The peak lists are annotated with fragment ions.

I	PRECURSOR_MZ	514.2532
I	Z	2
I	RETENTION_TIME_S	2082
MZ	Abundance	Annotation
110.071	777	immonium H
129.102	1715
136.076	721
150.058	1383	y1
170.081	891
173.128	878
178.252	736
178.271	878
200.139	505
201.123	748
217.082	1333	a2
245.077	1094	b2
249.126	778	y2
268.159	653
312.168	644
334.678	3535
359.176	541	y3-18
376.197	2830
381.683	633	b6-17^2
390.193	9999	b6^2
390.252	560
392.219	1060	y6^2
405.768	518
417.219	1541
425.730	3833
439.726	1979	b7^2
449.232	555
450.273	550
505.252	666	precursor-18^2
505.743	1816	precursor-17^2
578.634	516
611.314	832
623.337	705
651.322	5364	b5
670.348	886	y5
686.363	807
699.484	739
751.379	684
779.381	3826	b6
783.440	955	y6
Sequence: DELRHQVM - almost certain
Elemental formula: C42H70N14O14S
Calculated mass: 1026.4917 Da
Error: +0.2 ppm
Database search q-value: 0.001
Organism: Homo sapiens
Neutral mass: 1026.492 Da

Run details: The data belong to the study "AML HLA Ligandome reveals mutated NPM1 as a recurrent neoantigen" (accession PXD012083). This one is from Homo sapiens. Recorded for this sample: clinical group: acute myeloid leukemia; extract: HLA-bound peptides (immunoprecipitation). Undigested sample; no protease applied. Ion dissociation was performed by HCD.